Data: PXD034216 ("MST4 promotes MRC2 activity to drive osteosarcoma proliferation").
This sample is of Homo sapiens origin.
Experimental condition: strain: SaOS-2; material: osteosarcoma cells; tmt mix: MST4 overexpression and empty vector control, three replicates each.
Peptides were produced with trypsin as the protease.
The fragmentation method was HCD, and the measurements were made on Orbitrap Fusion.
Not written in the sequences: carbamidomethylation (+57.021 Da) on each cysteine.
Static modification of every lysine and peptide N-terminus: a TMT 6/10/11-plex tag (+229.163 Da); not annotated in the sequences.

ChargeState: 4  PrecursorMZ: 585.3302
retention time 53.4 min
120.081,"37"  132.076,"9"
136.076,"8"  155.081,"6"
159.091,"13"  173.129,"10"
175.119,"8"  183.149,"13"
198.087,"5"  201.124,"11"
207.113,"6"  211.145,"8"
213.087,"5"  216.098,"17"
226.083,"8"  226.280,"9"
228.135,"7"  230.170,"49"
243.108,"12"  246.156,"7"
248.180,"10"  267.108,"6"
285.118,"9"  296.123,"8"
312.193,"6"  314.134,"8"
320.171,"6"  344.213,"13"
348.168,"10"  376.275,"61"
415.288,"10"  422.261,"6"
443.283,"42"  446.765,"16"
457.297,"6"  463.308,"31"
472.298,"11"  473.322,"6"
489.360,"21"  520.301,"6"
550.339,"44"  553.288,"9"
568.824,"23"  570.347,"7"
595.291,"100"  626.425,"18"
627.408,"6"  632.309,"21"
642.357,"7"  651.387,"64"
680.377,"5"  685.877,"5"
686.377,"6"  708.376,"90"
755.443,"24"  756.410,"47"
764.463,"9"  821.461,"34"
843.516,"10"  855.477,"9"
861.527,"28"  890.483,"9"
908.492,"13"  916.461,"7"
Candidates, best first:
1. NVPTDVLSFPFHEHLK [99%]
Modifications: only the fixed ones
Precursor mass error: +1.3 ppm
Share of listed intensity explained: 35%
Backbone bonds with an ion: 12 of 15
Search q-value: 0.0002
Protein: Endoribonuclease YbeY (YBEY, P58557)
Protein's organism: Homo sapiens
Observed mass: 2337.292 Da
Order taken from the database: P3-D5, H12-E13
Interpreted peaks:
120.081,"37"[immonium F]  132.076,"9"[?]
136.076,"8"[?]  155.081,"6"[?]
159.091,"13"[?]  173.129,"10"[?]
175.119,"8"[?]  183.149,"13"[?]
198.087,"5"[?]  201.124,"11"[?]
207.113,"6"[?]  211.145,"8"[?]
213.087,"5"[?]  216.098,"17"[?]
226.083,"8"[?]  226.280,"9"[?]
228.135,"7"[?]  230.170,"49"[whole tag]
243.108,"12"[?]  246.156,"7"[?]
248.180,"10"[?]  267.108,"6"[?]
285.118,"9"[?]  296.123,"8"[internal-PTD-H2O]
312.193,"6"[?]  314.134,"8"[internal-PTD]
320.171,"6"[?]  344.213,"13"[b1]
348.168,"10"[?]  376.275,"61"[y1]
415.288,"10"[a2]  422.261,"6"[?]
443.283,"42"[b2]  446.765,"16"[y5^2]
457.297,"6"[?]  463.308,"31"[?]
472.298,"11"[?]  473.322,"6"[?]
489.360,"21"[y2]  520.301,"6"[y6^2]
550.339,"44"[?]  553.288,"9"[?]
568.824,"23"[y7^2]  570.347,"7"[?]
595.291,"100"[?]  626.425,"18"[y3]
627.408,"6"[?]  632.309,"21"[?]
642.357,"7"[y8^2]  651.387,"64"[?]
680.377,"5"[?]  685.877,"5"[y9^2]
686.377,"6"[y9^2 13C]  708.376,"90"[?]
755.443,"24"[?]  756.410,"47"[b5]
764.463,"9"[?]  821.461,"34"[?]
843.516,"10"[?]  855.477,"9"[b6]
861.527,"28"[?]  890.483,"9"[?]
908.492,"13"[?]  916.461,"7"[b14-H2O^2]